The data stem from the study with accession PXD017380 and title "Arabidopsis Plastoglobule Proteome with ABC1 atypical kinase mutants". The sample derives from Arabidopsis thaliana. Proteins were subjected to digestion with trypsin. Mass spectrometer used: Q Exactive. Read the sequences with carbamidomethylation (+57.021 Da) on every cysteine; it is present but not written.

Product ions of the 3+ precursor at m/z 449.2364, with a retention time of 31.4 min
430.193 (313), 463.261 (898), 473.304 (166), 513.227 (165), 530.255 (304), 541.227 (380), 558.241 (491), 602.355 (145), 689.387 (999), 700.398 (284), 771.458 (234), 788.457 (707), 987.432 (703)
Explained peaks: y5 at 602.355; y6 +S at 689.387; y7 +V at 788.457; y8²⁺ +H at 463.261; b8 at 987.432; int(VSEN) at 430.193
Peptide candidates:
1. CFLHVSENVLK 99%
Modifications: only the fixed ones | Formula: C60H96N16O17S | Mass error: +1.0 ppm | Intensity explained: 65% | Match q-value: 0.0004 | Protein's organism: Arabidopsis thaliana | Neutral mass: 1344.687 Da